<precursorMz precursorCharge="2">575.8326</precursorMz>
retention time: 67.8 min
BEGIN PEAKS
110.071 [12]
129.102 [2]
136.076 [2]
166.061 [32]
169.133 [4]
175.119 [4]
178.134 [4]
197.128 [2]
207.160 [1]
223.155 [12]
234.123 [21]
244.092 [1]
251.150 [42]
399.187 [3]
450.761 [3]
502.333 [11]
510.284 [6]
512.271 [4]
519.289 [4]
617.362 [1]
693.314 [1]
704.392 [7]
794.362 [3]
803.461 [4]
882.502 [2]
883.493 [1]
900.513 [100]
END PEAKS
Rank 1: IHPVSDIITR (prob. 99%)
Elemental formula: C51H87N15O15
Calculated monoisotopic mass: 1149.6506 Da
Mass error: +0.0 ppm
Intensity explained: 77%
Cleavages seen: 7 of 9
Order taken from the database: I7-T9
Ions assigned: 175.119 y1; 502.333 y4; 617.362 y5; 704.392 y6; 803.461 y7; 900.513 y8; 450.761 y8 2+; 519.289 y9 2+; 251.150 b2; 882.502 y8-H2O; 883.493 y8-NH3; 510.284 y9-H2O 2+; 223.155 a2; 169.133 int PV-CO; 197.128 int PV; 399.187 int PVSD; 512.271 int PVSDI; 110.071 H immonium

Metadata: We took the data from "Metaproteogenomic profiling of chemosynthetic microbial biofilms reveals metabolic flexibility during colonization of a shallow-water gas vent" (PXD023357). Conditions of this sample: organism: microbial mat metagenome (Epsilon- and Gammaproteobacteria); material: filamentous microbial biofilm; setting: shallow-water marine gas vent, about 3 m depth; extract: total protein, Laemmli buffer and urea, in-gel trypsin digest; method: label-free nanoLC-MS/MS, C18, Q Exactive HF, data-dependent acquisition. Digested with trypsin.